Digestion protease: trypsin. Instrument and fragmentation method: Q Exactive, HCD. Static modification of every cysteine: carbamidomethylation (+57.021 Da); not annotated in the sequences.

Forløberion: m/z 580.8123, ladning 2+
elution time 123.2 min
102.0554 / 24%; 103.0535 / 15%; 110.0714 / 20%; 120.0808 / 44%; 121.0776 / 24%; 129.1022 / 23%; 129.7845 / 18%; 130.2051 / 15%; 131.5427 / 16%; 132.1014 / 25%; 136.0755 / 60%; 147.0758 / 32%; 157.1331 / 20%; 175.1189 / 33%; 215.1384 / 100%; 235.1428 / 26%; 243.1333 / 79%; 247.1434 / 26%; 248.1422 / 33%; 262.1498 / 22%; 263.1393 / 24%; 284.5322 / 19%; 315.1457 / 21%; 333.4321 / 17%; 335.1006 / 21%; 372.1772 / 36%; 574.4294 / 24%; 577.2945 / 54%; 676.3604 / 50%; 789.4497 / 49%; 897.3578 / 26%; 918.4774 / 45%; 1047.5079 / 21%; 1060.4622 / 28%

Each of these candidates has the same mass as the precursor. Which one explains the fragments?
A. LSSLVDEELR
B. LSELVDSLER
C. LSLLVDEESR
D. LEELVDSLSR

Choice D (LEELVDSLSR). Count the b and y ions that match: 1 for A, 1 for B, 2 for C and 8 for D.

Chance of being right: 99%
Peak assignments:
| m/z | ion |
|---|---|
| 175.1189 | y1 |
| 262.1498 | y2 |
| 577.2945 | y5 |
| 676.3604 | y6 |
| 789.4497 | y7 |
| 918.4774 | y8 |
| 243.1333 | b2 |
| 372.1772 | b3 |
| 215.1384 | a2 |
| 102.0554 | imm E |